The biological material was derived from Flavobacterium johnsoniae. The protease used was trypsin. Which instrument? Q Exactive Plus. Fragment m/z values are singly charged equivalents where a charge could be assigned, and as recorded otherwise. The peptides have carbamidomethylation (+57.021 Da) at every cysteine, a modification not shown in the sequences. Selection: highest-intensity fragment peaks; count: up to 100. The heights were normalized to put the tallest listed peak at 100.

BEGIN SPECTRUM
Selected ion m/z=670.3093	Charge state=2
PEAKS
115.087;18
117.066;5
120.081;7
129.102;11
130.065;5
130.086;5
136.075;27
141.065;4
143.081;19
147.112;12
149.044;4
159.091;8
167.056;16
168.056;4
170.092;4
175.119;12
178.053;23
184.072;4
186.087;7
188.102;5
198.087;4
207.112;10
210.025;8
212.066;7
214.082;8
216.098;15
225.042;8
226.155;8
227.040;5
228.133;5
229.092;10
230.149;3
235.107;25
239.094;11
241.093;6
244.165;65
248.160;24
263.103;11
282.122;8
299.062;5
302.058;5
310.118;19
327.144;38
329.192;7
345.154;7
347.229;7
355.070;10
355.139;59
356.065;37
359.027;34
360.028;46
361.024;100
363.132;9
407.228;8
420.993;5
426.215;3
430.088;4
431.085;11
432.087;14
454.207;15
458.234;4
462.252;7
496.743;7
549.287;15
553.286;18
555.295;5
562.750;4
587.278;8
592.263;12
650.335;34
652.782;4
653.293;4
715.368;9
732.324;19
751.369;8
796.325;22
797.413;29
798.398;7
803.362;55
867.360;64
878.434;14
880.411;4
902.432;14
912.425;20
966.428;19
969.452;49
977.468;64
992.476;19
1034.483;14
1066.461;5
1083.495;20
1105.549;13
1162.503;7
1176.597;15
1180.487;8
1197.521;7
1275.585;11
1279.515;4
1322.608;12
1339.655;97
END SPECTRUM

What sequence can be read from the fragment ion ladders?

Given a precursor m/z of 670.3093 and a charge of 2+, the neutral mass equals 1338.604 Da.

y series (read from the C-terminus; start 19.018, water plus a proton):
y1 147.112: +128.094 = K
y2 248.160: +101.048 = T
y3 347.229: +99.069 = V
y4 462.252: +115.023 = D
y5 549.287: +87.035 = S
y6 650.335: +101.048 = T
y7 797.413: +147.078 = F
y8 912.425: +115.012 = D
y9 969.452: +57.027 = G
y10 1083.495: +114.043 = N
y11 1197.521: +114.026 = N
Spacing between the final y ion and MH+: 142.09 = possibly A + A

So far the sequence reads [gap 142.09]NNGDFTSDVTK, with masses in place of the unread parts.

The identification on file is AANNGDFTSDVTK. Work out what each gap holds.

142.09: AA, 142.074 by calculation
Peptide mass: 1338.605 Da (calculated).

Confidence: 0.99
Interpreted peaks: {"a2": 115.087, "F immonium": 120.081, "y1-H2O": 129.102, "y1-NH3": 130.086, "b2": 143.081, "y1": 147.112, "y2-H2O": 230.149, "y2": 248.160, "y3": 347.229, "y4": 462.252, "y5": 549.287, "y6": 650.335, "y7": 797.413, "y8": 912.425, "y9": 969.452, "y10-NH3": 1066.461, "y10": 1083.495, "y11": 1197.521}